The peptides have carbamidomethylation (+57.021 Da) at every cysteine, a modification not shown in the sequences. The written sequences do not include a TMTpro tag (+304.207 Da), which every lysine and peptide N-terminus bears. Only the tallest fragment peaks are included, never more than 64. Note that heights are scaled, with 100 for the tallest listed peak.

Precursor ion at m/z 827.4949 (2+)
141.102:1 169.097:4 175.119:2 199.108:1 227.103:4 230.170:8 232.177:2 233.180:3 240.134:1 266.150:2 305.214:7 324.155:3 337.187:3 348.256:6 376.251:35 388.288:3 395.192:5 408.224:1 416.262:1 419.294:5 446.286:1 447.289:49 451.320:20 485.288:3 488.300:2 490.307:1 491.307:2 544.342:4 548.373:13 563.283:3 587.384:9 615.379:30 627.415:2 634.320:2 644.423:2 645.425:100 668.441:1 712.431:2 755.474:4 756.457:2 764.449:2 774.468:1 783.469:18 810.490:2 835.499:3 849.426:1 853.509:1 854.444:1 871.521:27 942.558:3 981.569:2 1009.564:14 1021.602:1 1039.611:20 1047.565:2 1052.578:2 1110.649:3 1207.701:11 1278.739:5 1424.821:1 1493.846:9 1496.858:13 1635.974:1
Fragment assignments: 451.320 [y(1) +K]; 548.373 [y(2) +P]; 645.425 [y(3) +P]; 774.468 [y(4) +E]; 871.521 [y(5) +P]; 942.558 [y(6) +A]; 1039.611 [y(7) +P]; 1110.649 [y(8) +A]; 1207.701 [y(9) +P]; 1278.739 [y(10) +A]; 376.251 [b(1) +A]; 447.289 [b(2) +A]; 544.342 [b(3) +P]; 615.379 [b(4) +A]; 712.431 [b(5) +P]; 783.469 [b(6) +A]; 1009.564 [b(8) +PE]; 627.415 [y(3)-H2O]; 756.457 [y(4)-H2O]; 853.509 [y(5)-H2O]; 1021.602 [y(7)-H2O]; 348.256 [a(1)]; 419.294 [a(2)]; 587.384 [a(4)]; 755.474 [a(6)]; 981.569 [a(8)]; 141.102 [int(AP-CO)]; 169.097 [int(AP)]; 199.108 [int(PE-CO)]; 227.103 [int(PE)]; 240.134 [int(APA)]; 266.150 [int(PAP)]; 324.155 [int(PEP)]; 337.187 [int(APAP)]; 395.192 [int(PAPE)]; 563.283 [int(PAPAPE)]; 305.214 [cleaved tag]
Sequences that fit:
- AAPAPAPEPPK [0.99]
Mods: only the fixed ones
Calculated mass: 1652.9747 Da
Error: +0.3 ppm
Explained intensity: 86%
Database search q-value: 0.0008
Measured neutral mass: 1652.975 Da
Cleavage: one end was not made by the enzyme

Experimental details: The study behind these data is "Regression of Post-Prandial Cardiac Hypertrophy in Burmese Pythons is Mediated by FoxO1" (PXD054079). This one is from Python bivittatus. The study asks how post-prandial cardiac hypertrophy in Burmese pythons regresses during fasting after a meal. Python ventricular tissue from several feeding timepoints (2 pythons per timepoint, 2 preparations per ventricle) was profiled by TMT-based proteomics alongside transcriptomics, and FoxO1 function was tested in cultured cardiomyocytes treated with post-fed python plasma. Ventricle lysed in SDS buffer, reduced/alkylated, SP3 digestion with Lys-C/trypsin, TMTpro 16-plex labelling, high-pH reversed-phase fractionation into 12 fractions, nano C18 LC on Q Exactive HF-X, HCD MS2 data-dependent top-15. The sample: material: heart ventricle tissue; mixed: pooled feeding timepoints (TMT multiplex). Proteolysis: trypsin. The experiment used Q Exactive HF-X as its mass spectrometer. The software merged each recognised isotope cluster into one peak at charge 1.